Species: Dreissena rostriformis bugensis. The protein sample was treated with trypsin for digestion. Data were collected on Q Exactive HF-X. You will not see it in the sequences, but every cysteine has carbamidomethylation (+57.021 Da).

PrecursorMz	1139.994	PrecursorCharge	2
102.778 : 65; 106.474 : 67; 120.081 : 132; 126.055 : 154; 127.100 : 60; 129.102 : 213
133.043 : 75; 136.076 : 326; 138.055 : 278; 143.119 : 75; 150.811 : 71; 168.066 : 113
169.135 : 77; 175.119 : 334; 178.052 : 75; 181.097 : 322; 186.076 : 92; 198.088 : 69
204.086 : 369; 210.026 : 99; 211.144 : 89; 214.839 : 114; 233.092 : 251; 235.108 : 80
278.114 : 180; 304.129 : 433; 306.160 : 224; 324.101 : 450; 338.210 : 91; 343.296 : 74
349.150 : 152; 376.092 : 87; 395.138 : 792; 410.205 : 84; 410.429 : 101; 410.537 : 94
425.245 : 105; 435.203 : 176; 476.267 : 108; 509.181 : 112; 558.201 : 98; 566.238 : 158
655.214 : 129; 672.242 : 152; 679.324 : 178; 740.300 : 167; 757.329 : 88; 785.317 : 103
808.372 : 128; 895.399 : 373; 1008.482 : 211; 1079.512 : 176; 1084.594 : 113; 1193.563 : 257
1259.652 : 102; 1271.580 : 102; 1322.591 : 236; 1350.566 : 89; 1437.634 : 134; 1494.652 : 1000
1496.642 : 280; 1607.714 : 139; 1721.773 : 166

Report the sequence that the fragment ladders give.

The precursor at m/z 1139.994 with charge 2+ has a neutral mass of 2277.973 Da.

With water plus a proton (19.018) as the starting point, the y ladder from the C-terminus reads:
y1 175.119: +156.101 = R
y2 306.160: +131.041 = M
y3 435.203: +129.043 = E
y4 566.238: +131.035 = M
y5 679.324: +113.086 = L/I
y6 808.372: +129.048 = E
y7 895.399: +87.027 = S
y8 1008.482: +113.083 = L/I
y9 1079.512: +71.030 = A
y10 1193.563: +114.051 = N
y11 1322.591: +129.028 = E
y12 1437.634: +115.043 = D
y13 1494.652: +57.018 = G
y15 1721.773: +227.121 = possibly A + R, or L/I + N, or Q + V
Subtracting the last y ion from MH+: 557.21 = residues left unassigned

For the b series, read from the N-terminus and start from a proton (1.007):
b2 324.101: +323.094 = possibly C(+57.02) + Y
b3 395.138: +71.037 = A
b4 558.201: +163.063 = Y
b5 672.242: +114.041 = N
b6 785.317: +113.075 = L/I

What the steps support is <323.094>AYNLGDENALSELMEMR; they leave the rest open. L = Leu or Ile.

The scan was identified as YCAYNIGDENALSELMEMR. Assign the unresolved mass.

323.094 Da is YC(+57.02), whose residues add up to 323.094.
Whole peptide: calculated 2277.970 Da, measured 2277.973.

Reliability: 99%
Assignments: 133.043 = imm C(cam); 136.076 = imm Y; 175.119 = y1; 235.108 = internal AY; 278.114 = internal YN; 306.160 = y2; 324.101 = b2; 349.150 = internal AYN; 395.138 = b3; 435.203 = y3; 509.181 = internal CAYN; 558.201 = b4; 566.238 = y4; 655.214 = b5-NH3; 672.242 = b5; 679.324 = y5; 757.329 = a6; 785.317 = b6; 808.372 = y6; 895.399 = y7; 1008.482 = y8; 1079.512 = y9; 1193.563 = y10; 1322.591 = y11; 1437.634 = y12; 1494.652 = y13; 1607.714 = y14; 1721.773 = y15